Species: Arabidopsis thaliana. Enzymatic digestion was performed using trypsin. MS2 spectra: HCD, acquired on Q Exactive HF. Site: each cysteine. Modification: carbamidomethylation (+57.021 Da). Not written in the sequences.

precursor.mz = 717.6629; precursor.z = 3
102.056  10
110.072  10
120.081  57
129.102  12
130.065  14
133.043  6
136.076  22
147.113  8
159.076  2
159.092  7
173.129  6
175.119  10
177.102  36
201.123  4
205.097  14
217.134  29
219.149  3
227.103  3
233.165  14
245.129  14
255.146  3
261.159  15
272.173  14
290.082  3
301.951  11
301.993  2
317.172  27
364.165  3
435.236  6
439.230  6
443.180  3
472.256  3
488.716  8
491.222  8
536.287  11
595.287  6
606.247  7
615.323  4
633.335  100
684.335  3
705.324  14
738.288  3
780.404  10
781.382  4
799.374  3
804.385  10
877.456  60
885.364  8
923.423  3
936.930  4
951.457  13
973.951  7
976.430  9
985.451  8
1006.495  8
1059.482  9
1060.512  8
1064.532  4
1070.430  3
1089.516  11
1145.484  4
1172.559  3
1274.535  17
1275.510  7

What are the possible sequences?
- GFTGALHDWCEPFPTYPR, probability 0.99

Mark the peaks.
- 102.056: immonium E
- 110.072: immonium H
- 120.081: immonium F
- 133.043: immonium C(cam)
- 136.076: immonium Y
- 159.076: int(TG)
- 159.092: immonium W
- 175.119: y1
- 177.102: a2
- 205.097: b2
- 217.134: int(PF-CO)
- 227.103: int(EP)
- 245.129: int(PF)
- 255.146: y2-NH3
- 272.173: y2
- 290.082: int(CE)
- 317.172: y5(2+)
- 435.236: y3
- 439.230: y7(2+)
- 536.287: y4
- 615.323: y5-H2O
- 633.335: y5
- 780.404: y6
- 799.374: b8
- 877.456: y7
- 923.423: y15(2+)
- 973.951: y16(2+)
- 985.451: b9
- 1006.495: y8
- 1145.484: b10
- 1274.535: b11

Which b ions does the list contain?
b2, b8, b9, b10 and b11.